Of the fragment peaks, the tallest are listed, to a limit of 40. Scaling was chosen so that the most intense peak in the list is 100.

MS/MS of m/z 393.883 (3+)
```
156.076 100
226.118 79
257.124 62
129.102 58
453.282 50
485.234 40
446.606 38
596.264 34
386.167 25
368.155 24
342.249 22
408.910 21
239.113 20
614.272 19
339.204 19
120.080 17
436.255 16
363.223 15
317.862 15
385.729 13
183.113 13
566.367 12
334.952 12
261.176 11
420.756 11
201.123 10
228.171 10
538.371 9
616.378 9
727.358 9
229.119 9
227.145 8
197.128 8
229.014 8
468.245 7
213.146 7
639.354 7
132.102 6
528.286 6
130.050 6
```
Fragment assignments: {"y1+": 156.08, "internal-VP": 197.13, "internal-EV-CO": 201.12, "internal-PQ": 226.12, "b4++": 227.15, "b2+": 228.17, "internal-EV": 229.12, "y2-H2O+": 239.11, "y2+": 257.12, "b6-H2O++": 339.20, "y3-H2O+": 368.16, "y3+": 386.17, "b4-NH3+": 436.26, "b4+": 453.28, "internal-PQIE": 468.25, "y4+": 485.23, "a5+": 538.37, "b5+": 566.37, "y5-H2O+": 596.26, "y5+": 614.27, "y6+": 727.36}
Possible sequences: {"KVPQIEVETH": "99%"}
Bond coverage: 7 of 9
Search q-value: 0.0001
Taxon: Homo sapiens
Measured neutral mass: 1178.627 Da
Residues whose order the peaks leave open: K1-V2, P3-Q4

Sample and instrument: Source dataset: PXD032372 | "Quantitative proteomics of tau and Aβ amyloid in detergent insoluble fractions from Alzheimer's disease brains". Species of origin: Homo sapiens. Digestion: Lys-N. Which instrument and fragmentation? Orbitrap Eclipse and HCD.